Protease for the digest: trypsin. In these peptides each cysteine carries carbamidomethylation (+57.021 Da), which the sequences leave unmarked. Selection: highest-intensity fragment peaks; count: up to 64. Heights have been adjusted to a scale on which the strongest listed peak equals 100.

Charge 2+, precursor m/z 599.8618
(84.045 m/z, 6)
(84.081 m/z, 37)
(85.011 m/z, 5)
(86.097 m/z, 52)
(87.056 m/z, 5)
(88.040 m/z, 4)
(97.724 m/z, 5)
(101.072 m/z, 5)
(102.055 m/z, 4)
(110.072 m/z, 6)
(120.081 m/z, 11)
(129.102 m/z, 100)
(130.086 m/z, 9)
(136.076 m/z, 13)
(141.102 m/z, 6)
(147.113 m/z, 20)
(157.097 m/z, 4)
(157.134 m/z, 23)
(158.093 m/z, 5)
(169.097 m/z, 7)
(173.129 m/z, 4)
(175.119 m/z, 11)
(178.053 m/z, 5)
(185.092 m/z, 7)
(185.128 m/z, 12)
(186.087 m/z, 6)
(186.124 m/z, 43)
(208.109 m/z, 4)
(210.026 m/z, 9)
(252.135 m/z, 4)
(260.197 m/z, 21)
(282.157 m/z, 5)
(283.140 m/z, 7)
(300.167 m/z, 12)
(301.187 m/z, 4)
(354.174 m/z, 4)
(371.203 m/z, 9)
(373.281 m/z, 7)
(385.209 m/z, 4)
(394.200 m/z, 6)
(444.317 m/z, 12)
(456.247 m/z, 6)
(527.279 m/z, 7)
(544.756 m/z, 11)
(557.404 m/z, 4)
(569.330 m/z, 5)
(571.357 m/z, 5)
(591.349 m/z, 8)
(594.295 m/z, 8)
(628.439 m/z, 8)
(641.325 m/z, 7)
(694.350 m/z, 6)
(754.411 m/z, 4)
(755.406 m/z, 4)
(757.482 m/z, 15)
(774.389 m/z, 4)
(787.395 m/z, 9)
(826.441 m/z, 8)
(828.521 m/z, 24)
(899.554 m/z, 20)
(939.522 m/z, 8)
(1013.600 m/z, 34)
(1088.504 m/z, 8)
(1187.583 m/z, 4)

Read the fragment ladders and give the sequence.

The neutral mass of the precursor (m/z 599.8618, 2+) is 1197.709 Da.

Series: y; read from: C-terminus; start: water plus a proton (19.018):
y1 147.113: +128.095 = K
y2 260.197: +113.084 = L/I
y3 373.281: +113.084 = L/I
y4 444.317: +71.036 = A
y5 557.404: +113.087 = L/I
y6 628.439: +71.035 = A
y7 757.482: +129.043 = E
y8 828.521: +71.039 = A
y9 899.554: +71.033 = A
y10 1013.600: +114.046 = N
Spacing between the final y ion and MH+: 185.12 = possibly G + K

b ions read from the N-terminal end; the starting point is a proton (1.007):
b2 186.124: +185.117 = possibly G + K
b3 300.167: +114.043 = N
b4 371.203: +71.036 = A
b 755.406: +384.203 = a stretch of undetermined residues
b 826.441: +71.035 = A
b 939.522: +113.081 = L/I
From the last b ion to the whole peptide (MH+ - H2O): 241.18 = possibly K + L/I

So far the sequence reads [gap 185.117]NAAEALALLK, with masses in place of the unread parts. Mass does not tell L from I, so L stands for either.

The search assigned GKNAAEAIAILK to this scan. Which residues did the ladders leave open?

- GK: calculated 185.116, observed 185.117
Whole peptide: calculated 1197.708 Da, measured 1197.709.

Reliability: confident, 99%
Peak identities:
- imm E-H2O, 84.045
- imm K-NH3, 84.081
- imm L/I, 86.097
- imm N, 87.056
- imm E, 102.055
- y1-H2O, 129.102
- y1-NH3, 130.086
- y1, 147.113
- int(AI-CO), 157.134
- int(NA-CO), 158.093
- b2-NH3, 169.097
- int(AI), 185.128
- int(NA), 186.087
- b2, 186.124
- y2, 260.197
- b3-H2O, 282.157
- b3-NH3, 283.140
- b3, 300.167
- b4-NH3, 354.174
- b4, 371.203
- y3, 373.281
- int(AEAI), 385.209
- y4, 444.317
- y5, 557.404
- y11++, 571.357
- precursor-NH3++, 591.349
- y6, 628.439
- b8, 755.406
- y7, 757.482
- b9, 826.441
- y8, 828.521
- y9, 899.554
- b10, 939.522
- y10, 1013.600